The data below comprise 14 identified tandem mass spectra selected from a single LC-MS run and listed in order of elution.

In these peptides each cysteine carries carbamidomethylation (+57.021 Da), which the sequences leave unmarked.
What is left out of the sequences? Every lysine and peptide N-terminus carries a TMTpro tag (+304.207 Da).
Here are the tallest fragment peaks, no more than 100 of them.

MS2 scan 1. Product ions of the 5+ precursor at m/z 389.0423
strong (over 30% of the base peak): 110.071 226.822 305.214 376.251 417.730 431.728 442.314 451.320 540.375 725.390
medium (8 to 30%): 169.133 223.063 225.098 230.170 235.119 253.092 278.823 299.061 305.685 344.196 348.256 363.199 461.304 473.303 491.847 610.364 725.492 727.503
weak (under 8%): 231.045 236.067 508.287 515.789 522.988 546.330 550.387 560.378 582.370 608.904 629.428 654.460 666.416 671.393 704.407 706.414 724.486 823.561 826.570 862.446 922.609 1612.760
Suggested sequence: APHDHPVKK
Conf.: confident, 99%
Could also be: nothing close
Calculated monoisotopic mass: 1940.1778 Da
Source protein: DNA primase (dnaG, Q6MR58)
Taxon: Bdellovibrio bacteriovorus
Assigned peaks: y1+ 451.320; y2++ 442.314; y3++ 491.847; y4++ 540.375; y5++ 608.904; y6++ 666.416; b1+ 376.251; b2+ 473.303; b3+ 610.364; b3++ 305.685; b4+ 725.390; b4++ 363.199; b5+ 862.446; b5++ 431.728; a1+ 348.256; a3+ 582.370; HD-CO internal 225.098; PH internal 235.119; HD internal 253.092; PVK internal 629.428; immonium H 110.071; whole tag 305.214

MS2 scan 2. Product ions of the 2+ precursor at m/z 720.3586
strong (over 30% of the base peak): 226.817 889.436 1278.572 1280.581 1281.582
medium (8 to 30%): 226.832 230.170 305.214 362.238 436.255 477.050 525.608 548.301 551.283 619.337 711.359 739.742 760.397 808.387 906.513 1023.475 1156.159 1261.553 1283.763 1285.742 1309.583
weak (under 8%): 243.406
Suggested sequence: MDEQSQIER
Conf.: confident, 99%
Could also be: nothing close
Calculated monoisotopic mass: 1438.7047 Da
Source protein: Tetratricopeptide repeat protein (Bd3409, Q6MHX5)
Taxon: Bdellovibrio bacteriovorus
Assigned peaks: y6+ 760.397; y7+ 889.436; b1+ 436.255; b2+ 551.283; b4+ 808.387; b6+ 1023.475; p-H2O++ 711.359; whole tag 305.214

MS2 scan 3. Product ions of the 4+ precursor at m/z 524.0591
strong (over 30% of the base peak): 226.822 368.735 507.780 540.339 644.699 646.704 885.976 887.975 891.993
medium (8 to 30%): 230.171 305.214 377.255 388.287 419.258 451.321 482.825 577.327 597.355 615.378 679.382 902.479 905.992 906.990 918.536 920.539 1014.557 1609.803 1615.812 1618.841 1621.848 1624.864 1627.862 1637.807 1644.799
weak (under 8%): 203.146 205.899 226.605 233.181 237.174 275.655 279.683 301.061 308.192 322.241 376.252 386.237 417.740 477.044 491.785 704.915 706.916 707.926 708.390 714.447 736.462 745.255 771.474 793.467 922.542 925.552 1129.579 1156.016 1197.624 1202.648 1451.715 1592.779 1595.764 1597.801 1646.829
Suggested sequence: NLKDYDKER
Conf.: confident, 99%
Could also be: nothing close
Calculated monoisotopic mass: 2092.2098 Da
Source protein: Uncharacterized protein (Bd0274, Q6MR27)
Taxon: Bdellovibrio bacteriovorus
Assigned peaks: y3+ 736.462; y3++ 368.735; y5+ 1014.557; y5++ 507.780; y6+ 1129.579; b1+ 419.258; b3++ 482.825; b4++ 540.339; b6++ 679.382; b7+++ 597.355; y4-NH3++ 417.740; whole tag 305.214

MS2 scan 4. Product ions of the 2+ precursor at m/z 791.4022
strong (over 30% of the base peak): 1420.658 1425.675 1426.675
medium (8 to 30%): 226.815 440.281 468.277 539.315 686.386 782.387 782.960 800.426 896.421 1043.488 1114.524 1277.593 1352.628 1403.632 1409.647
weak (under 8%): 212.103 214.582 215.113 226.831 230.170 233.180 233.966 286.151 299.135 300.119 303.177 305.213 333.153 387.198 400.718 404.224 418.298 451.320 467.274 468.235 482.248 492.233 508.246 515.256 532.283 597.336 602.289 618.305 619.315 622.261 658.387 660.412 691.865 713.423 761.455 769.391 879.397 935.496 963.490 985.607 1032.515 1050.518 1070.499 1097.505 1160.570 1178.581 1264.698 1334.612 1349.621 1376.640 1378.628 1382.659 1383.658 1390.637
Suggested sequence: YAFNYSQTAGR
Conf.: confident, 99%
Could also be: nothing close
Calculated monoisotopic mass: 1580.7908 Da
Source protein: VWFA domain-containing protein (Bd0875, Q6MPH9)
Taxon: Bdellovibrio bacteriovorus
Assigned peaks: y3+ 303.177; y4+ 404.224; y5+ 532.283; y6+ 619.315; y8+ 896.421; y9+ 1043.488; y10+ 1114.524; b1+ 468.277; b2+ 539.315; b3+ 686.386; b4+ 800.426; b5+ 963.490; b6+ 1050.518; b7+ 1178.581; y2-NH3+ 215.113; y3-NH3+ 286.151; y4-NH3+ 387.198; y5-NH3+ 515.256; y6-NH3+ 602.289; y8-NH3+ 879.397; y10-NH3+ 1097.505; b6-H2O+ 1032.515; b7-H2O+ 1160.570; a1+ 440.281; a3+ 658.387; a5+ 935.496; AFN internal 333.153; whole tag 305.213

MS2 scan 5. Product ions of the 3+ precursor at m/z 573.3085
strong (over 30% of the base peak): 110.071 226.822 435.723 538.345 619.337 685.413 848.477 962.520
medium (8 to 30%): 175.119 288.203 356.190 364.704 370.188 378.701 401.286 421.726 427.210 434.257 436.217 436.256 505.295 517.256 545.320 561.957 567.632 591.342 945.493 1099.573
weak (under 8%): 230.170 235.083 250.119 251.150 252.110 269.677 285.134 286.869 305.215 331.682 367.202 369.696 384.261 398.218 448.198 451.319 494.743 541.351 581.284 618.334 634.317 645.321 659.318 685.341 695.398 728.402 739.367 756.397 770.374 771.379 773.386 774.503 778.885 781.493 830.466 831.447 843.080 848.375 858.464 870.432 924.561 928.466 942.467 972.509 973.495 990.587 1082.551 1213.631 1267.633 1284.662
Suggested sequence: EANHNYFHLLR
Conf.: confident, 99%
Could also be: nothing close
Calculated monoisotopic mass: 1716.9021 Da
Source protein: NAD kinase (nadK, Q6MII5)
Taxon: Bdellovibrio bacteriovorus
Assigned peaks: y1+ 175.119; y2+ 288.203; y3+ 401.286; y4+ 538.345; y4++ 269.677; y5+ 685.413; y6+ 848.477; y7+ 962.520; y8+ 1099.573; y9+ 1213.631; y10+ 1284.662; b1+ 434.257; b2+ 505.295; b3+ 619.337; b4+ 756.397; b4++ 378.701; b5+ 870.432; b5++ 435.723; b6++ 517.256; b8++ 659.318; y3-NH3+ 384.261; y6-NH3+ 831.447; y7-NH3+ 945.493; y8-NH3+ 1082.551; y10-NH3+ 1267.633; y10-NH3++ 634.317; b4-NH3+ 739.367; b4-H2O++ 369.696; b4-NH3++ 370.188; b5-NH3++ 427.210; a3+ 591.342; a4+ 728.402; p-NH3+++ 567.632; HL internal 251.150; NH internal 252.110; FH internal 285.134; FHL internal 398.218; YFH internal 448.198; immonium H 110.071; whole tag 305.215

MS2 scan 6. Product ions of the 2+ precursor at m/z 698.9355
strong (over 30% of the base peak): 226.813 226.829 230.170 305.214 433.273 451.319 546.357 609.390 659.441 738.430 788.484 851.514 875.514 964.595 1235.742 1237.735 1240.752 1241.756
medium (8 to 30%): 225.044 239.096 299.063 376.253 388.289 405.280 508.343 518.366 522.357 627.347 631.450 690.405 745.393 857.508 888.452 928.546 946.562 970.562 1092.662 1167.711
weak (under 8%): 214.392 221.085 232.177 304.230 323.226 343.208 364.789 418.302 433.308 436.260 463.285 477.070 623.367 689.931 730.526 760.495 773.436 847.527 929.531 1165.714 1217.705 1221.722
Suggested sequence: QILESAK
Conf.: confident, 99%
Could also be: nothing close
Calculated monoisotopic mass: 1395.8583 Da
Source protein: histidine kinase (Bd3428, Q6MHV6)
Taxon: Bdellovibrio bacteriovorus
Assigned peaks: y1+ 451.319; y2+ 522.357; y3+ 609.390; y4+ 738.430; y5+ 851.514; y6+ 964.595; b1+ 433.273; b2+ 546.357; b3+ 659.441; b4+ 788.484; b5+ 875.514; y1-H2O+ 433.308; b5-H2O+ 857.508; b6-H2O+ 928.546; b6-NH3+ 929.531; a1+ 405.280; a2+ 518.366; a3+ 631.450; p-H2O++ 689.931; whole tag 305.214

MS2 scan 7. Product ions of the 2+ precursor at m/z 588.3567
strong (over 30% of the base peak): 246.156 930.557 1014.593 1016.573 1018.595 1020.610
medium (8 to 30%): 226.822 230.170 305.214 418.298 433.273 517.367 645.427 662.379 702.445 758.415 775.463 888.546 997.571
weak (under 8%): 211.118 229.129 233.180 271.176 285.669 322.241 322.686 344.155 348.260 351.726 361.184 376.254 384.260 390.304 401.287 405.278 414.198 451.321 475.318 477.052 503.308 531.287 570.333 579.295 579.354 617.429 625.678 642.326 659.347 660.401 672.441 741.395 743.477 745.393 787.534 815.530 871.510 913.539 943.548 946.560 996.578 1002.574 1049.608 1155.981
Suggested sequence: LVQGLDAR
Conf.: confident, 99%
Could also be: nothing close
Calculated monoisotopic mass: 1174.6995 Da
Source protein: Aminotransferase class V domain-containing protein (Bd3055, Q6MIU3)
Taxon: Bdellovibrio bacteriovorus
Assigned peaks: y2+ 246.156; y3+ 361.184; y5+ 531.287; y6+ 659.347; y7+ 758.415; b1+ 418.298; b2+ 517.367; b3+ 645.427; b4+ 702.445; b5+ 815.530; b6+ 930.557; y2-NH3+ 229.129; y3-NH3+ 344.155; y6-NH3+ 642.326; y7-NH3+ 741.395; b6-NH3+ 913.539; a1+ 390.304; a3+ 617.429; a5+ 787.534; p-H2O++ 579.354; QGLD internal 414.198; whole tag 305.214
Probably mixed in: QASAILIR (2+), giving y3+ 401.287; b4+ 662.379; y6+ 672.441; y7+ 743.477; b5+ 775.463; b6+ 888.546

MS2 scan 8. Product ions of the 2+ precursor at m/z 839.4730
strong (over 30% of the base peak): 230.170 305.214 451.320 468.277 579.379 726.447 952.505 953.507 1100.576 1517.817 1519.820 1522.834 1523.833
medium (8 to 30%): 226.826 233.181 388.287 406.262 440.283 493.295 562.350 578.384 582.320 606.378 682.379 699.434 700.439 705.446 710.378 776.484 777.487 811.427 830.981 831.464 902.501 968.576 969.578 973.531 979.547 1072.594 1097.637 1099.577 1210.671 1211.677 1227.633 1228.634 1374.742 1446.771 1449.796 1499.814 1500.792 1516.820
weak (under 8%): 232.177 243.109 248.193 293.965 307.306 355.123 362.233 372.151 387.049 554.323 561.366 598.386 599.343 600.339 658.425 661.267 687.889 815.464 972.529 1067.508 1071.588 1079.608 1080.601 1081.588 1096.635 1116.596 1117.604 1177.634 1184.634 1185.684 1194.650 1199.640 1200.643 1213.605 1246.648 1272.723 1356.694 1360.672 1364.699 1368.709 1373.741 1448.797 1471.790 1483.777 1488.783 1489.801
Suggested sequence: YNQELFQK
Conf.: confident, 99%
Could also be: nothing close
Calculated monoisotopic mass: 1676.9383 Da
Source protein: PLD phosphodiesterase domain-containing protein (Bd1257, Q6MNJ6)
Taxon: Bdellovibrio bacteriovorus
Assigned peaks: y1+ 451.320; y2+ 579.379; y3+ 726.447; y5+ 968.576; y6+ 1096.635; y7+ 1210.671; b1+ 468.277; b2+ 582.320; b3+ 710.378; b5+ 952.505; b6+ 1099.577; b7+ 1227.633; y2-H2O+ 561.366; y2-NH3+ 562.350; y6-NH3+ 1079.608; a1+ 440.283; a2+ 554.323; a3+ 682.379; a7+ 1199.640; NQE internal 372.151; whole tag 305.214; b5+ M+1 953.507
Probably mixed in: TSIVASDTFK (2+), giving b2+ 493.295; y2+ 598.386; b3+ 606.378; y3+ 699.434; b4+ 705.446; b5+ 776.484; y6+ 972.529

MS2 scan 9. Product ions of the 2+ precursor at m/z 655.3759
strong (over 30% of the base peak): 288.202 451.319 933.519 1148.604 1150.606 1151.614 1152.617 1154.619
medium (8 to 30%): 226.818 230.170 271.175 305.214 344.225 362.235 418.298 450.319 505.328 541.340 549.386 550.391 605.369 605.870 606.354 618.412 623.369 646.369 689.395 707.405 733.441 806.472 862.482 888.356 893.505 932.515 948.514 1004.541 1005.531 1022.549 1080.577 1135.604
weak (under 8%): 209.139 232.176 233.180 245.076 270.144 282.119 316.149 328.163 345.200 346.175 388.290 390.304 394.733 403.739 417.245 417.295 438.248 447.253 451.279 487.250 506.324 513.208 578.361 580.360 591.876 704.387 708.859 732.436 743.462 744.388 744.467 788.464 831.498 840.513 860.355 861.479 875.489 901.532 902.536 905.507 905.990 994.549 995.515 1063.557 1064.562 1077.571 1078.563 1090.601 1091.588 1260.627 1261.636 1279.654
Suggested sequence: GPFTVSELR
Conf.: confident, 99%
Could also be: nothing close
Calculated monoisotopic mass: 1308.7362 Da
Source protein: Uncharacterized protein (Bd2306, Q6MKS7)
Taxon: Bdellovibrio bacteriovorus
Assigned peaks: y2+ 288.202; y3+ 417.245; y6+ 704.387; y8+ 948.514; b1+ 362.235; b3+ 606.354; b4+ 707.405; b5+ 806.472; b6+ 893.505; b7+ 1022.549; y2-NH3+ 271.175; y4-NH3+ 487.250; b4-H2O+ 689.395; b5-H2O+ 788.464; b6-H2O+ 875.489; b7-H2O+ 1004.541; a3+ 578.361; a7+ 994.549; p-H2O++ 646.369; whole tag 305.214

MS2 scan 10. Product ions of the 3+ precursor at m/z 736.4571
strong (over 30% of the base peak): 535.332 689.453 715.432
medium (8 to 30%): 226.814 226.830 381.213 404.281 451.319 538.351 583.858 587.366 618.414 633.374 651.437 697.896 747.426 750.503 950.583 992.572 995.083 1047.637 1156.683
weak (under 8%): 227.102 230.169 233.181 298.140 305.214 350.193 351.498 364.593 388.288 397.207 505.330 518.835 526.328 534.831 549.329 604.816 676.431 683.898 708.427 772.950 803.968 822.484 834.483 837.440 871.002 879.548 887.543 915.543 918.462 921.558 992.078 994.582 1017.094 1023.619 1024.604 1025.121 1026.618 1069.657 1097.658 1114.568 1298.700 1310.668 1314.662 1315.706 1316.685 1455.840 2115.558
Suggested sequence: KALDHIEEVIK
Conf.: fairly confident, 90%
Could also be: nothing close
Calculated monoisotopic mass: 2206.3507 Da
Source protein: DNA gyrase subunit A (gyrA, Q6MRR7)
Taxon: Bdellovibrio bacteriovorus
Assigned peaks: y1+ 451.319; y5+ 921.558; b4++ 518.835; b5++ 587.366; b7++ 708.427; b8++ 772.950; b9++ 822.484; whole tag 305.214

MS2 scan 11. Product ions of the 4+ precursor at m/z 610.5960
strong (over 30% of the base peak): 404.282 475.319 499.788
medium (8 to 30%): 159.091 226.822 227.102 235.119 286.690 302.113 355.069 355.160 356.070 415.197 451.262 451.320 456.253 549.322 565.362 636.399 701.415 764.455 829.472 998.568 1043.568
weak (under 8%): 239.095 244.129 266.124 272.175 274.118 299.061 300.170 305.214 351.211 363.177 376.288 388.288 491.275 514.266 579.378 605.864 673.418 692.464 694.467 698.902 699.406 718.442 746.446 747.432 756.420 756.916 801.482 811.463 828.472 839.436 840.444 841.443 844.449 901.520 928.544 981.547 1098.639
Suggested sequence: VAPEQVDWIVPHQANK
Conf.: confident, 99%
Could also be: nothing close
Calculated monoisotopic mass: 2438.3567 Da
Source protein: Beta-ketoacyl-[acyl-carrier-protein] synthase III (fabH, Q6MLJ5)
Taxon: Bdellovibrio bacteriovorus
Assigned peaks: y1+ 451.320; y2+ 565.362; y3+ 636.399; y4+ 764.455; y5+ 901.520; y5++ 451.262; y6+ 998.568; y6++ 499.788; y7++ 549.322; y8++ 605.864; y9++ 698.902; y10++ 756.420; b1+ 404.282; b2+ 475.319; b4+ 701.415; b5+ 829.472; b6+ 928.544; b7+ 1043.568; y4-H2O+ 746.446; y4-NH3+ 747.432; y6-NH3+ 981.547; y6-NH3++ 491.275; b5-H2O+ 811.463; a1+ 376.288; a4+ 673.418; a5+ 801.482; PE internal 227.102; PH internal 235.119; HQ internal 266.124; WI-CO internal 272.175; DW-CO internal 274.118; WI internal 300.170; DW internal 302.113; PEQ internal 355.160; PHQ internal 363.177; DWI internal 415.197; VDWI internal 514.266; immonium W 159.091; whole tag 305.214; y9++ M+1 699.406; y10++ M+1 756.916

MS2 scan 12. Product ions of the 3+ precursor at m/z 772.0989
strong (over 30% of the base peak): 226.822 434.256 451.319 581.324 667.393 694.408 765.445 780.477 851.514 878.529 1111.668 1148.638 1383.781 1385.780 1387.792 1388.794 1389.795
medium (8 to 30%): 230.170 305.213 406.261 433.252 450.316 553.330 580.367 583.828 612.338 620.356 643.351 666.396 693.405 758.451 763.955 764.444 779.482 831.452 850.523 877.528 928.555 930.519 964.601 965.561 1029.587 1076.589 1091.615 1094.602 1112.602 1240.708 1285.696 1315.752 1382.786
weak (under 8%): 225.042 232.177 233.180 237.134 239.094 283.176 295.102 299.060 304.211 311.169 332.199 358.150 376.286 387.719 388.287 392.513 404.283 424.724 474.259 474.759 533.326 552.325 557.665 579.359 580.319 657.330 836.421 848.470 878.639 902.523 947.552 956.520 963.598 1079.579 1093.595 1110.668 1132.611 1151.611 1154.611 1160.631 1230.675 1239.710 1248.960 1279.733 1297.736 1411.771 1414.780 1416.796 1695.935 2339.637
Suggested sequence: VESPGGVVHGYGLAASQLLR
Conf.: fairly confident, 90%
Could also be: nothing close
Calculated monoisotopic mass: 2313.2766 Da
Source protein: SohB protein, peptidase U7 family (sohB, Q6ML34)
Taxon: Bdellovibrio bacteriovorus
Assigned peaks: y7+ 758.451; y9+ 928.555; y10+ 1091.615; y11+ 1148.638; y12+ 1285.696; y12++ 643.351; b1+ 404.283; b2+ 533.326; b3+ 620.356; b6+ 831.452; b7+ 930.519; b8+ 1029.587; b9++ 583.828; b10++ 612.338; a1+ 376.286; a7+ 902.523; whole tag 305.213

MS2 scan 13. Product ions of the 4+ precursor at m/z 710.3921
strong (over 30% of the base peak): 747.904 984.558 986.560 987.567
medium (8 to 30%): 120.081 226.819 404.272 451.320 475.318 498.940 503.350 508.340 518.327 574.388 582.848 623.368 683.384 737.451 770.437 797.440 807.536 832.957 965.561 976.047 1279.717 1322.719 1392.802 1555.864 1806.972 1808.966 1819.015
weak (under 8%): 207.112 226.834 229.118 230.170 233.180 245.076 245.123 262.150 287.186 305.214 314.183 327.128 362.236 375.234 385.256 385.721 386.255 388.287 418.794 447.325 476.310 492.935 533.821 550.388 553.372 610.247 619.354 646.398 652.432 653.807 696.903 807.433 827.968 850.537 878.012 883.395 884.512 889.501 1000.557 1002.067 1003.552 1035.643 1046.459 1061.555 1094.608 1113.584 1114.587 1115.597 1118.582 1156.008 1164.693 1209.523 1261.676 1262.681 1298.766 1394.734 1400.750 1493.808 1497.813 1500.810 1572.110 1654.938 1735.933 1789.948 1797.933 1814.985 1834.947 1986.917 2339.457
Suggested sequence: VKDDNGQEVALGSFFDGK
Conf.: confident, 99%
Could also be: nothing close
Calculated monoisotopic mass: 2837.5381 Da
Source protein: SCO1/SenC family protein (Bd0285, Q6MR16)
Taxon: Bdellovibrio bacteriovorus
Assigned peaks: y1+ 451.320; y2+ 508.340; y3+ 623.368; y4+ 770.437; y4++ 385.721; y7+ 1061.555; b2++ 418.794; b3++ 476.310; b4++ 533.821; b6++ 619.354; b7++ 683.384; b8++ 747.904; b9++ 797.440; b10++ 832.957; b11++ 889.501; immonium F 120.081; whole tag 305.214
Probably mixed in: GIVYIDEIDKISR (3+), giving y2+ 262.150; y3+ 375.234; b2+ 475.318; b3+ 574.388; b4+ 737.451; y4+ 807.536; b5+ 850.537; b6+ 965.561; y6+ 1035.643; b7+ 1094.608; y7+ 1164.693; y8+ 1279.717; b9+ 1322.719; y9+ 1392.802; y10+ 1555.864; y11+ 1654.938

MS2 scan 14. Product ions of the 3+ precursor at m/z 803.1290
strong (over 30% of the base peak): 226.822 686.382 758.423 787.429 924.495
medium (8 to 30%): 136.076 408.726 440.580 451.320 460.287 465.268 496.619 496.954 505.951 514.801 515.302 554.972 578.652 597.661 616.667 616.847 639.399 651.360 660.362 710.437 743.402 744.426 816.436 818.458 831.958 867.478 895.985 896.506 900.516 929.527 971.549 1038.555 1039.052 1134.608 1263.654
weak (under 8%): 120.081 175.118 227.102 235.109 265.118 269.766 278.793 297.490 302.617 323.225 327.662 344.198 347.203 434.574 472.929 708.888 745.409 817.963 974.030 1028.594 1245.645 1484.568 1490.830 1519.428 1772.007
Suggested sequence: VGPEEIVAGELLWATSK
Conf.: fairly confident, 90%
Could also be: nothing close
Calculated monoisotopic mass: 2406.3656 Da
Source protein: Transport permease protein (nodJ, Q6MRE8)
Taxon: Bdellovibrio bacteriovorus
Assigned peaks: y1+ 451.320; y3+ 639.399; y4+ 710.437; y5+ 896.506; b5+ 816.436; b6+ 929.527; b7+ 1028.594

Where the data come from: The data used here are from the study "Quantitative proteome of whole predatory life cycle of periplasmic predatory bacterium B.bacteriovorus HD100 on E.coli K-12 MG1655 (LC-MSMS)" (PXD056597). Sample origin: Bdellovibrio bacteriovorus HD100. Conditions of this sample: strain: HD100 and K-12 MG1655; material: cell pellet; genotype: wild type; medium: Ca/HEPES buffer. Digestion of the proteins employed trypsin. Tandem mass spectra were obtained on Orbitrap Fusion Lumos.